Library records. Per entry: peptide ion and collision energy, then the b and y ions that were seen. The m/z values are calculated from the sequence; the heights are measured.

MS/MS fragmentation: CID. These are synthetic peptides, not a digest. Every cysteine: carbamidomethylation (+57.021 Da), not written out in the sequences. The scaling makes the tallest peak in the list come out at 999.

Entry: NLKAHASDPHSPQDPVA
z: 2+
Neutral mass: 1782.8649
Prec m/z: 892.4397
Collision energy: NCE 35
ProductMz	norm. int.	assignment
286.176	52	y3
356.229	19	b3
401.203	157	y4
419.214	45	b8 2+
427.266	44	b4
474.233	30	y9 2+
529.262	38	y5
531.746	23	y10 2+
536.270	39	b10 2+
564.325	67	b5
575.262	52	y11 2+
626.314	156	y6
628.313	57	b12 2+
635.362	31	b6
679.310	46	y13 2+
692.342	66	b13 2+
713.346	185	y7
722.394	170	b7
749.855	530	b14 2+
778.876	235	y15 2+
798.382	165	b15 2+
835.418	259	y16 2+
837.421	999	b8
847.916	440	b16 2+
850.405	130	y8
934.474	35	b9
947.458	643	y9
1062.485	71	y10
1071.533	82	b10
1149.517	76	y11
1158.565	190	b11
1220.554	101	y12
1255.618	41	b12
1357.613	74	y13
1383.676	235	b13
1428.650	26	y14
1498.703	125	b14
1556.745	23	y15
//

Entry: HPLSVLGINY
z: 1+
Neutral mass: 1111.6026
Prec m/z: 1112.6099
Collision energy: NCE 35
ProductMz	norm. int.	assignment
348.203	19	b3
409.208	10	y3
435.235	39	b4
466.230	32	y4
534.303	63	b5
579.314	120	y5
647.388	251	b6
678.382	37	y6
704.409	168	b7
765.414	210	y7
817.493	999	b8
878.498	389	y8
931.536	571	b9
975.551	545	y9
//

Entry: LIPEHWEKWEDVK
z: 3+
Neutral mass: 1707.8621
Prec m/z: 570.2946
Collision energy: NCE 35
ProductMz	norm. int.	assignment
181.108	1	y3 2+
227.175	46	b2
246.181	40	y2
324.228	1	b3
338.669	2	y5 2+
361.208	1	y3
388.708	2	b6 2+
402.716	33	y6 2+
453.229	7	b7 2+
453.271	7	b4
467.237	1	y7 2+
490.251	8	y4
517.277	6	b8 2+
560.277	5	y8 2+
590.330	2	b5
610.317	2	b9 2+
628.807	12	y9 2+
674.838	3	b10 2+
676.330	3	y5
693.328	5	y10 2+
732.351	169	b11 2+
741.854	999	y11 2+
776.409	3	b6
798.396	3	y12 2+
804.425	29	y6
905.452	6	b7
933.468	1	y7
1033.547	1	b8
1119.547	1	y8
1219.626	1	b9
//

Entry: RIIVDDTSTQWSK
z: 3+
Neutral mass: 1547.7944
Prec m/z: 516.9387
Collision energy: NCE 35
ProductMz	norm. int.	assignment
147.113	28	y1
192.142	2	b3 2+
210.616	6	y3 2+
234.145	234	y2
241.676	21	b4 2+
270.192	23	b2
274.645	25	y4 2+
299.190	41	b5 2+
325.169	211	y5 2+
356.703	47	b6 2+
368.685	547	y6 2+
383.277	185	b3
407.227	867	b7 2+
419.209	207	y7 2+
420.224	584	y3
450.743	307	b8 2+
476.722	136	y8 2+
482.345	266	b4
501.267	163	b9 2+
534.236	62	y9 2+
548.283	414	y4
565.296	317	b10 2+
583.770	52	y10 2+
597.372	196	b5
640.312	53	y11 2+
649.330	999	y5
658.336	610	b11 2+
696.854	33	y12 2+
701.852	515	b12 2+
712.399	368	b6
736.362	804	y6
813.446	275	b7
837.410	56	y7
900.479	72	b8
952.437	11	y8
1001.526	5	b9
1067.464	8	y9
1129.585	21	b10
//

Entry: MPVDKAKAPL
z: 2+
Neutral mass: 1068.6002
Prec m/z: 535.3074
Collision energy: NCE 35
ProductMz	norm. int.	assignment
229.101	218	b2
229.155	218	y2
250.166	6	y5 2+
286.149	3	b5 2+
300.192	50	y3
314.213	9	y6 2+
328.169	49	b3
371.727	9	y7 2+
421.234	88	b8 2+
421.261	88	y8 2+
428.287	53	y4
443.196	50	b4
469.760	999	b9 2+
469.787	999	y9 2+
499.324	86	y5
571.291	36	b5
627.419	58	y6
642.328	28	b6
742.446	59	y7
770.423	80	b7
841.460	226	b8
841.514	226	y8
938.513	99	b9
938.567	99	y9
//

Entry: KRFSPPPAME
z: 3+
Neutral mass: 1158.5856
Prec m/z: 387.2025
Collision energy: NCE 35
ProductMz	norm. int.	assignment
143.105	1	b2 2+
148.060	132	y1
260.156	2	b4 2+
279.101	30	y2
285.203	2	b2
308.682	2	b5 2+
350.138	6	y3
357.208	4	b6 2+
405.735	5	b7 2+
432.272	4	b3
441.253	146	b8 2+
447.191	2	y4
506.773	999	b9 2+
516.253	8	y9 2+
519.304	1	b4
544.244	1	y5
616.357	1	b5
641.296	1	y6
713.409	1	b6
728.328	1	y7
810.462	1	b7
881.499	1	b8
//

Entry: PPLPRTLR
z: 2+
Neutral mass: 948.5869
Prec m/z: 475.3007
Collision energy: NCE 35
ProductMz	norm. int.	assignment
175.119	338	y1
195.113	41	b2
273.180	9	y4 2+
281.179	15	b5 2+
288.203	43	y2
308.197	107	b3
321.706	87	y5 2+
378.248	143	y6 2+
388.245	136	b7 2+
389.251	155	y3
405.250	108	b4
426.774	999	y7 2+
545.352	67	y4
561.351	124	b5
642.405	159	y5
662.398	47	b6
755.489	57	y6
775.482	369	b7
852.541	96	y7
//

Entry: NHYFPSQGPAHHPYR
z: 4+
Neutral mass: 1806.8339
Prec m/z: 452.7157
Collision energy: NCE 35
ProductMz	norm. int.	assignment
175.119	74	y1
191.436	15	y4 3+
208.090	14	b3 2+
218.121	89	y3 2+
237.122	15	y5 3+
252.109	135	b2
281.624	14	b4 2+
286.651	170	y4 2+
293.152	114	y7 3+
312.160	126	y8 3+
330.150	191	b5 2+
338.182	65	y2
354.846	190	y9 3+
355.180	190	y5 2+
373.666	422	b6 2+
383.856	56	y10 3+
390.699	62	y6 2+
415.172	198	b3
416.207	352	y11 3+
435.235	874	y3
439.225	638	y7 2+
458.543	59	b12 3+
465.230	31	y12 3+
466.206	142	b8 2+
467.736	999	y8 2+
490.894	32	b13 3+
514.733	101	b9 2+
519.585	127	y13 3+
531.765	268	y9 2+
545.248	87	b14 3+
550.251	45	b10 2+
562.241	481	b4
565.271	59	y14 3+
572.294	216	y4
575.281	303	y10 2+
623.807	82	y11 2+
659.294	31	b5
687.310	154	b12 2+
697.342	9	y12 2+
709.353	25	y5
746.326	76	b6
778.873	2	y13 2+
780.390	2	y6
817.368	6	b14 2+
874.384	10	b7
877.443	5	y7
931.406	7	b8
1028.458	1	b9
//

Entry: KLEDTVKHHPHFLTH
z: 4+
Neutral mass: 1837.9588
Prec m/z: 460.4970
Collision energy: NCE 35
ProductMz	norm. int.	assignment
129.066	1	y2 2+
156.077	132	y1
186.118	1	b3 2+
242.186	10	b2
251.134	9	y6 3+
257.124	37	y2
259.142	11	y4 2+
272.160	5	b7 3+
294.155	3	b5 2+
317.847	10	b8 3+
327.672	54	y5 2+
342.507	54	y8 3+
343.690	33	b6 2+
363.533	7	b9 3+
370.208	25	y3
371.229	20	b3
376.198	656	y6 2+
385.205	37	y9 3+
395.884	14	b10 3+
418.228	31	y10 3+
444.727	70	y7 2+
451.911	999	y11 3+
476.267	18	b8 2+
486.256	94	b4
490.253	69	y12 3+
490.593	69	b12 3+
513.257	266	y8 2+
517.277	134	y4
528.288	64	b13 3+
533.267	209	y13 3+
544.796	472	b9 2+
561.970	128	b14 3+
570.962	932	y14 3+
577.304	100	y9 2+
587.304	30	b5
593.322	89	b10 2+
626.839	95	y10 2+
654.336	86	y5
661.852	15	b11 2+
677.362	21	y11 2+
686.372	23	b6
734.876	18	y12 2+
735.386	29	b12 2+
751.389	42	y6
791.928	4	b13 2+
799.397	7	y13 2+
814.467	9	b7
842.452	1	b14 2+
888.448	6	y7
951.526	2	b8
1025.506	2	y8
1252.670	1	y10
//

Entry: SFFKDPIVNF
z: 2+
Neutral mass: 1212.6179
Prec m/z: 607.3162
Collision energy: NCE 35
ProductMz	norm. int.	assignment
235.108	152	b2
280.129	424	y2
313.153	1	b5 2+
379.198	170	y3
382.176	61	b3
416.732	1	y7 2+
418.221	6	b7 2+
467.755	70	b8 2+
490.266	72	y8 2+
492.282	7	y4
510.271	81	b4
524.777	472	b9 2+
563.800	6	y9 2+
589.334	118	y5
625.298	104	b5
704.361	105	y6
722.351	7	b6
832.456	93	y7
835.435	406	b7
934.503	999	b8
979.525	429	y8
1048.546	85	b9
//